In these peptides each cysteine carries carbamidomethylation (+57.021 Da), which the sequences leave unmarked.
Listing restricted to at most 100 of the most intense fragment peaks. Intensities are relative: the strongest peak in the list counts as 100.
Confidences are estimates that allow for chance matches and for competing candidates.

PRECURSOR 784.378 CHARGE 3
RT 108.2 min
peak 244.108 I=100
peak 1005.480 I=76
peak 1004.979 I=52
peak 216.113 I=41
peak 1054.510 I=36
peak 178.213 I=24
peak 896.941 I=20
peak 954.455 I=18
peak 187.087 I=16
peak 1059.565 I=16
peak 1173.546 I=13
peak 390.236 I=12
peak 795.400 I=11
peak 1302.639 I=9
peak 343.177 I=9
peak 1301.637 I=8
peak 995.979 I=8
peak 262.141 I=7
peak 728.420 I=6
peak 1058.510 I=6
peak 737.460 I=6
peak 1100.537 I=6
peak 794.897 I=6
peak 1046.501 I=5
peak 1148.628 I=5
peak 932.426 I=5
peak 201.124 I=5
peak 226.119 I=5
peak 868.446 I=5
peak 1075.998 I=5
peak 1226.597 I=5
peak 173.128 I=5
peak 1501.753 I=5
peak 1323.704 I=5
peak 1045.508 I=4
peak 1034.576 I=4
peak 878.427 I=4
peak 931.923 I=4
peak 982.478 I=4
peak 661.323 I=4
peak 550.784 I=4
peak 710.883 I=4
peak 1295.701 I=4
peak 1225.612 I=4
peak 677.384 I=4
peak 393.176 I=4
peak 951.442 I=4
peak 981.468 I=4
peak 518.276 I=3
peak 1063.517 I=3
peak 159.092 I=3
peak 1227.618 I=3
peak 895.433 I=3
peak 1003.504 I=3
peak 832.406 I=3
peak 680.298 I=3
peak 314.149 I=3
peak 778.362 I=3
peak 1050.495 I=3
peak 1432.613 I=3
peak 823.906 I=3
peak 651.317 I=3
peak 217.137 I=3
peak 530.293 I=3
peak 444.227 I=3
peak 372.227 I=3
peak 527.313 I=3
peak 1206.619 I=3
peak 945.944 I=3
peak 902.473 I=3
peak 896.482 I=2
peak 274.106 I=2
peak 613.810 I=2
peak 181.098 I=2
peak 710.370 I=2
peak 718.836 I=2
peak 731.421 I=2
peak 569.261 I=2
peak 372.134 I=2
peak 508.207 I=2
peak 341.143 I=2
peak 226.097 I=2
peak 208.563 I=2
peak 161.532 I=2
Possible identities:
1. GWVTDGFSSLKDYW[+31.9898]STVKDK (prob. 90%)
PTMs: dioxidation on W14
Molecular formula: C107H155N25O35
Calculated mass: 2350.1117 Da
Explained intensity: 69%
Bonds covered: 14 of 19
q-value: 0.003
Taxon: Macaca mulatta
Observed mass: 2350.112 Da
Order not shown by the fragments: G1-W2, S9-L10, Y13-W14, S15-T16, D19-K20
Assignments:
262.141: y2
390.236: y3
677.384: y6
1058.510: y8
1173.546: y9
1301.637: y10
651.317: y10^2+
1501.753: y12
794.897: y13^2+
868.446: y14^2+
896.941: y15^2+
954.455: y16^2+
1004.979: y17^2+
1054.510: y18^2+
244.108: b2
343.177: b3
444.227: b4
1050.495: b10
931.923: b16^2+
981.468: b17^2+
1045.508: b18^2+
372.227: y3-H2O
878.427: y7-NH3
945.944: y16-NH3^2+
995.979: y17-H2O^2+
226.097: b2-H2O
216.113: a2
778.362: prec-H2O^3+
173.128: int(VT-CO)
201.124: int(VT)
274.106: int(TDG)
159.092: imm. W
932.426: b16^2+ iso1
1005.480: y17^2+ iso1
1302.639: y10 iso1

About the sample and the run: The sample was prepared from Macaca mulatta. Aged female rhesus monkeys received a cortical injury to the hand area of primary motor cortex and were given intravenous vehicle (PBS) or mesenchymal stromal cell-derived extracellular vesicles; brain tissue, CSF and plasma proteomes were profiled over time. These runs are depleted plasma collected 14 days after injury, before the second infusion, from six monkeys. The sample: material: depleted plasma; health: cortical injury of primary motor cortex; time: 14 days after injury (before second infusion). The protease here was trypsin. The instrument was Orbitrap Fusion Lumos, and the fragmentation method was HCD.